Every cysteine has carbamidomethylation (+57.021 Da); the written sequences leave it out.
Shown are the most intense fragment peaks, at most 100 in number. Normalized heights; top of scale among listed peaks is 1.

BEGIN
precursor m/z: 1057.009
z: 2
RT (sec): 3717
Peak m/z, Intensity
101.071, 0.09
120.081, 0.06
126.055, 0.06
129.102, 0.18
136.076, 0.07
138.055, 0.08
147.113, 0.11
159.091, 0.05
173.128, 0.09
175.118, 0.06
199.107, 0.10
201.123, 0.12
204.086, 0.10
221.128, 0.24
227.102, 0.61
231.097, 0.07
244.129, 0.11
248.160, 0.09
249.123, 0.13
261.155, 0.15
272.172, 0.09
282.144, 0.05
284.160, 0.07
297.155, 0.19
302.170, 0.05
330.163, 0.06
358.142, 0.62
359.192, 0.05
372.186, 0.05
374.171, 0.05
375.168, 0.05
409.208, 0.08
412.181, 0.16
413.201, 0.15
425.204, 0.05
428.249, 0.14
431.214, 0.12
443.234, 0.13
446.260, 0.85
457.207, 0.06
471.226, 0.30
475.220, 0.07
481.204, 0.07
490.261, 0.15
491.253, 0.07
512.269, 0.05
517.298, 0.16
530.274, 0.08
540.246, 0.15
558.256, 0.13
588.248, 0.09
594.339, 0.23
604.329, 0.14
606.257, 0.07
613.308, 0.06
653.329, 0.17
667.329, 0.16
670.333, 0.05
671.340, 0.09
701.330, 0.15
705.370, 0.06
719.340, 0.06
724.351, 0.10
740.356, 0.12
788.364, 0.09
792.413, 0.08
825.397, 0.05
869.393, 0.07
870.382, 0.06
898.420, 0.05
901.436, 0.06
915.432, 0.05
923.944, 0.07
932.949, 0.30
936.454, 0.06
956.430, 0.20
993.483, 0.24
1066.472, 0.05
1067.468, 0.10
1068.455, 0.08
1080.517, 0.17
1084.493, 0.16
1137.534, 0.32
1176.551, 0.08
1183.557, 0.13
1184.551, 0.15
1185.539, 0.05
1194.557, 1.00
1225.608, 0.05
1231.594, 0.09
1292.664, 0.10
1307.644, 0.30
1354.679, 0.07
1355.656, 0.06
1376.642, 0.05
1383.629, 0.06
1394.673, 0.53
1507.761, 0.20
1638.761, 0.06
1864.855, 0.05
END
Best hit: TFPEMLSLGGSGGSSTSAPTTK - 0.99
PTMs: none
Elemental formula: C89H145N23O34S
Monoisotopic mass: 2112.0045 Da
Share of listed intensity explained: 60%
Order not fixed by the main ion series: T1-F2, P3-E4, G13-S14, P19-T20
Matched peaks: [(120.08, "immonium F"), (129.10, "y1-H2O"), (147.11, "y1"), (173.13, "internal LS-CO"), (199.11, "internal PT"), (201.12, "internal LS"), (221.13, "a2"), (227.10, "internal PE"), (248.16, "y2"), (249.12, "b2"), (358.14, "internal PEM"), (374.17, "internal FPE"), (428.25, "y4-H2O"), (446.26, "y4"), (457.21, "b4-H2O"), (471.23, "internal PEML"), (475.22, "b4"), (517.30, "y5"), (558.26, "internal PEMLS"), (588.25, "b5-H2O"), (604.33, "y6"), (606.26, "b5"), (671.34, "internal PEMLSL"), (701.33, "b6-H2O"), (705.37, "y7"), (719.34, "b6"), (788.36, "b7-H2O"), (792.41, "y8"), (923.94, "y20-H2O++"), (932.95, "y20++"), (936.45, "y10"), (993.48, "y11"), (1080.52, "y12"), (1137.53, "y13"), (1176.55, "y14-H2O"), (1194.56, "y14"), (1307.64, "y15"), (1394.67, "y16"), (1507.76, "y17")]

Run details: The specimen is from Homo sapiens. Recorded for this sample: material: ejaculated spermatozoa. For digestion, trypsin was used. Which fragmentation method? HCD.